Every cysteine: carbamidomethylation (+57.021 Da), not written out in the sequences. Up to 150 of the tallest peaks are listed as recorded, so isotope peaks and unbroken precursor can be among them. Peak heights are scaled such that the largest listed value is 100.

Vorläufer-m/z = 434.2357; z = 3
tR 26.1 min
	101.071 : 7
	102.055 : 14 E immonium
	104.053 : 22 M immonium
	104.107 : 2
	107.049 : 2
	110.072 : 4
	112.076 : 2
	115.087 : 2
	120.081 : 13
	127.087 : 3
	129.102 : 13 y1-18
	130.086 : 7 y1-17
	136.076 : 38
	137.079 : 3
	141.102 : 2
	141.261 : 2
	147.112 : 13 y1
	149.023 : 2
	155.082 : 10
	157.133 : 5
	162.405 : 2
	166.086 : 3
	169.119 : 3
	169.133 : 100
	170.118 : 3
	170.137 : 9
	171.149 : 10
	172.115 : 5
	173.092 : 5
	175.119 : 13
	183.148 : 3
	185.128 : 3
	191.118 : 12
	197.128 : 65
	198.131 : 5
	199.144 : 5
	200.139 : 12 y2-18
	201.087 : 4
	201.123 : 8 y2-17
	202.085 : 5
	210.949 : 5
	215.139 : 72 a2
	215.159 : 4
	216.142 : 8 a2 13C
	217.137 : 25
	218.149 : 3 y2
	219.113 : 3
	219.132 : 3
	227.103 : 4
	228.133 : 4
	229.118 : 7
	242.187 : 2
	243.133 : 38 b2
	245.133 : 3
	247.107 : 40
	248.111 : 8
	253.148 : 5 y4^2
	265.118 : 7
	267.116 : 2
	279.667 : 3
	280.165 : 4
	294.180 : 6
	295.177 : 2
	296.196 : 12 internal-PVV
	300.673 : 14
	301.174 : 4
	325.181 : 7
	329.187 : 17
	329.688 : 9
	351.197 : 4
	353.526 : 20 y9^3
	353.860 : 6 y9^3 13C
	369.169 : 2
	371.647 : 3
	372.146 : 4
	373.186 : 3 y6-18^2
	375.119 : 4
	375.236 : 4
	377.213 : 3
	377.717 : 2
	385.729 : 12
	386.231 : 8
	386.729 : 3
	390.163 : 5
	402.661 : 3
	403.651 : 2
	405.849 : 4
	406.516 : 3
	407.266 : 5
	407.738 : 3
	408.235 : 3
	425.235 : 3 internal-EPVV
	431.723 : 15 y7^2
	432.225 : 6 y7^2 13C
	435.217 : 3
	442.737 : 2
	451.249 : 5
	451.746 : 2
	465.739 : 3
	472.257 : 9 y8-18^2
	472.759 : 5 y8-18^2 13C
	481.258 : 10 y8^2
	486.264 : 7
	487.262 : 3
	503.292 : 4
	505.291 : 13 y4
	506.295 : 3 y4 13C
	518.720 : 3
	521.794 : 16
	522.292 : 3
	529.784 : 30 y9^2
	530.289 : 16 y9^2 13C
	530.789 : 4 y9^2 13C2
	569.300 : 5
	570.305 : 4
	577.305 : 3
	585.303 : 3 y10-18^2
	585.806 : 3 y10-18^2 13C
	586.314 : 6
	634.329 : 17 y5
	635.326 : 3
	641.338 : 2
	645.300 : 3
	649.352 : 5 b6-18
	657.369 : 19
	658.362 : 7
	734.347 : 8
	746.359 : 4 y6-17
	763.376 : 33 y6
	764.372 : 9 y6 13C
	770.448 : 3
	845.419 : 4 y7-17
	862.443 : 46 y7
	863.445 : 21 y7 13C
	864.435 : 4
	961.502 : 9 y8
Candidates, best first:
#1 IEPVVEEMRAK: 99%
Modified residues: none
Calculated mass: 1299.6857 Da
Error: -0.3 ppm
Matched intensity: 42%
Bond coverage: 8 of 10
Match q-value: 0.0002
Precursor neutral mass: 1299.685 Da
Stretches of unproven order: I1-E2, M8-R9

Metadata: This sample is of Salmo salar origin. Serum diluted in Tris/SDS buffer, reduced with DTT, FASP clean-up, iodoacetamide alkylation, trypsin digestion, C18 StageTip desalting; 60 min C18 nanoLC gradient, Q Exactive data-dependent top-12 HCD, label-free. Sample details: material: blood serum. The proteins had been digested by trypsin. Acquisition details: instrument Q Exactive, fragmentation HCD.